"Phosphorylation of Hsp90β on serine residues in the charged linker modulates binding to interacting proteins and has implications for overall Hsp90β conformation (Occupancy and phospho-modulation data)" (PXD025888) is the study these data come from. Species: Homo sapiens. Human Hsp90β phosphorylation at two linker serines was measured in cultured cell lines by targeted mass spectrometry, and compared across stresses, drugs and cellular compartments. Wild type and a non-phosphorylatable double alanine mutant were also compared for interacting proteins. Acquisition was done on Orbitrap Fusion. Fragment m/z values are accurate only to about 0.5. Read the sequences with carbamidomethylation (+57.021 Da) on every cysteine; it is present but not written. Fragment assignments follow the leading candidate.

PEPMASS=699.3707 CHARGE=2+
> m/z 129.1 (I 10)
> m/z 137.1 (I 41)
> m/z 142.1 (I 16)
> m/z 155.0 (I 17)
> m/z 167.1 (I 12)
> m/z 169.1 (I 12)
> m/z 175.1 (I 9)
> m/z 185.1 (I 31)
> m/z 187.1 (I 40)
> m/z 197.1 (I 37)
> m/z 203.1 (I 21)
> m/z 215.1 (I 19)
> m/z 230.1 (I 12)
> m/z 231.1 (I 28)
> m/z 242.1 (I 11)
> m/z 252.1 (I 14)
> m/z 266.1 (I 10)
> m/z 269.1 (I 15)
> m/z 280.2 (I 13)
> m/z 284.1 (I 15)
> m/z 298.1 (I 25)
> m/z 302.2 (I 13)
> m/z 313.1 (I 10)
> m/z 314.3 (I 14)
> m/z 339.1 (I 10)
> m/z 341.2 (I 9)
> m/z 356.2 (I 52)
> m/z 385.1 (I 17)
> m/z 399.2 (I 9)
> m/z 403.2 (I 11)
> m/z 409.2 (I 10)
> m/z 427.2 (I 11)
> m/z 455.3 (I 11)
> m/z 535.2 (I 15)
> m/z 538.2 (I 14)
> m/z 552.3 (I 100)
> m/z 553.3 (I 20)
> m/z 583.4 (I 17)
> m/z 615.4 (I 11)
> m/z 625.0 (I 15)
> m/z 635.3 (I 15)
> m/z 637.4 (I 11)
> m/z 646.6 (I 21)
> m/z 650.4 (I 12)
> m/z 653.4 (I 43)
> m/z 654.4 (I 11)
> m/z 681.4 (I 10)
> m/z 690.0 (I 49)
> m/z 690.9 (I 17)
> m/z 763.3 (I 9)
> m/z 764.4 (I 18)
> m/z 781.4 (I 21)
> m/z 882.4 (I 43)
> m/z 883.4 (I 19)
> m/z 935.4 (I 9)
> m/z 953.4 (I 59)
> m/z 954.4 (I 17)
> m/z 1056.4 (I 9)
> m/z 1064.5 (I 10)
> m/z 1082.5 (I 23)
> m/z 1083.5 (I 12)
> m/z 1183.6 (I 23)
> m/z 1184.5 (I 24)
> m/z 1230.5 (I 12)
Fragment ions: 552.3: y5, 953.4: y9, 356.2: y3, 690.0: p-H2O++, 882.4: y8, 653.4: y6, 137.1: y1-H2O, 187.1: a2, 197.1: b2-H2O, 298.1: b3-H2O, 1183.6: y11, 1082.5: y10, 781.4: y7, 553.3: y5 13C, 883.4: y8 13C, 215.1: b2, 764.4: y7-NH3, 155.0: y1, 954.4: y9 13C, 535.2: y5-NH3, 269.1: y2, 1083.5: y10 13C, 427.2: b4-H2O, 654.4: y6 13C, 455.3: y4, 339.1: y3-NH3, 1064.5: y10-H2O, 935.4: y9-H2O
Top hit: LTTEATQTPVSNK(+8)
Reliability: 99%
Mods: a heavy SILAC label on K13
Formula: C52[13C]6H100N14[15N]2O23
Calculated monoisotopic mass: 1396.7289 Da
Intensity explained: 60%
Cleavages seen: 11 of 12
From protein: Nucleolar and spindle-associated protein 1 (NUSAP1, Q9BXS6)
Location: 342-354
Taxon: Homo sapiens
Observed mass: 1396.727 Da
Order taken from the database: L1-T2